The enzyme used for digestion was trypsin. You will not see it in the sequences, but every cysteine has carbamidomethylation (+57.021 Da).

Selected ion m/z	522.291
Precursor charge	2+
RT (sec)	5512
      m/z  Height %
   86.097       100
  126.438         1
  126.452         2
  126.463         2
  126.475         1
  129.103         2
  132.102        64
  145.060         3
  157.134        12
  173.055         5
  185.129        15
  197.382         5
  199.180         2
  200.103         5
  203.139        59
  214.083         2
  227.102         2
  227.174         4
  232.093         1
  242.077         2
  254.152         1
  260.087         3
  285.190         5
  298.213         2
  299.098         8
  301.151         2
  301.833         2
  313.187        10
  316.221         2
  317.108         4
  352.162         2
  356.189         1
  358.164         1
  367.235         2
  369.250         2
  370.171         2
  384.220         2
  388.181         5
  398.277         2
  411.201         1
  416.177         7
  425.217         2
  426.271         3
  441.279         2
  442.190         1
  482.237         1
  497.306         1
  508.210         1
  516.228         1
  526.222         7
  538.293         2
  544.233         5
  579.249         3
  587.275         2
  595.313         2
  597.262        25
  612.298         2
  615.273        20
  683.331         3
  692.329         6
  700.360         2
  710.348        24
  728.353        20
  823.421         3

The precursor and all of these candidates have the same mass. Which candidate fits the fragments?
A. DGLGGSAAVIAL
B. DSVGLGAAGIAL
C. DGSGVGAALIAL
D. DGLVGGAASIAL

DGSGVGAALIAL, listed as C. b and y ions matched in the spectrum: 5 for A, 4 for B, 10 for C and 5 for D.

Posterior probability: 99%
Identified fragments: 86.097 (imm. L/I); 132.102 (y1); 145.060 (a2); 173.055 (b2); 185.129 (y2-H2O); 199.180 (LI-CO internal); 200.103 (GAA internal); 203.139 (y2); 227.174 (LI internal); 232.093 (a3); 242.077 (b3-H2O); 260.087 (b3); 298.213 (y3-H2O); 299.098 (b4-H2O); 301.151 (GSGV internal); 313.187 (GAAL internal); 316.221 (y3); 317.108 (b4); 369.250 (AALI internal); 388.181 (a5); 416.177 (b5); 526.222 (b7-H2O); 544.233 (b7); 587.275 (a8); 597.262 (b8-H2O); 615.273 (b8); 700.360 (a9); 710.348 (b9-H2O); 728.353 (b9); 823.421 (b10-H2O)